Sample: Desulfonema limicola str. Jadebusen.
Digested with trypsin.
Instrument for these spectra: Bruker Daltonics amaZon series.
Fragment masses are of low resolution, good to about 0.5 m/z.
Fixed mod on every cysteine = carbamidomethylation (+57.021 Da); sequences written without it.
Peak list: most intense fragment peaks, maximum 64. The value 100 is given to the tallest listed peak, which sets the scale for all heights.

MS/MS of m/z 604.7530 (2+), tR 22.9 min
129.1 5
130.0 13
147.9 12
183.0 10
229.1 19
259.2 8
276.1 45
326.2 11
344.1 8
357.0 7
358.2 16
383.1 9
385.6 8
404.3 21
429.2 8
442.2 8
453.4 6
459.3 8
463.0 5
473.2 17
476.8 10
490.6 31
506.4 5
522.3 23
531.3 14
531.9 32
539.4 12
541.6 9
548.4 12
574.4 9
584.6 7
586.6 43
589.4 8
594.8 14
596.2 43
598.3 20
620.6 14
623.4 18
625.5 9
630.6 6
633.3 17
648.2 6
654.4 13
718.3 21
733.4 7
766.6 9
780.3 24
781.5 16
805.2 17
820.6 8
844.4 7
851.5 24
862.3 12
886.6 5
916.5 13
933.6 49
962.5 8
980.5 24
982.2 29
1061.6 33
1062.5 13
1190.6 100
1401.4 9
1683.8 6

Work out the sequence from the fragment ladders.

The precursor at m/z 604.7530 with charge 2+ has a neutral mass of 1207.491 Da.

y ions in order from the C-terminus, measured from water plus a proton (19.018):
y1 147.9: +128.9 = E
y2 276.1: +128.2 = K/Q
y(n) 404.3: +128.2 = perhaps K/Q, or A + G (order unknown)
y(n) 620.6: +216.3 = perhaps D + T, or E + S (order unknown)
y(n) 780.3: +159.7 = C(+57.02)
y(n) 851.5: +71.2 = A
y(n) 980.5: +129.0 = E
What remains between the final y ion and the whole peptide (MH+)? 228.0 = perhaps D + L/I, or E + V, or M + P, or N + N (order unknown)

b series, N-terminal residue first, counted from a proton (1.007):
b2 229.1: +228.1 = perhaps D + L/I, or E + V, or M + P, or N + N (order unknown)
b3 358.2: +129.1 = E
b4 429.2: +71.0 = A
b5 589.4: +160.2 = C(+57.02)
b6 718.3: +128.9 = E
b7 805.2: +86.9 = S
b8 862.3: +57.1 = G
b9 933.6: +71.3 = A
b10 1061.6: +128.0 = K/Q
Between the last b ion and the whole peptide (MH+ - H2O): 128.9 = E

Sequence with mass gaps: [228.1]EACESGA(K/Q)E.

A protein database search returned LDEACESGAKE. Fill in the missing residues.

228.1 = LD (calculated 228.111)
Total: 1207.503 Da calculated, 1207.491 Da from the precursor.

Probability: 0.99
Fragment assignments:
ion	m/z
y1-H2O	130.0
y1	147.9
b2	229.1
y2-NH3	259.2
y2	276.1
b3	358.2
y4	404.3
b4	429.2
y5-H2O	473.2
y9²⁺	490.6
b10²⁺	531.3
y10-H2O²⁺	539.4
y10²⁺	548.4
b5	589.4
p-H2O²⁺	596.2
y6	620.6
b6	718.3
y7	780.3
b7	805.2
b8-H2O	844.4
y8	851.5
b8	862.3
b9	933.6
y9-H2O	962.5
y9	980.5
b10	1061.6
b10 iso1	1062.5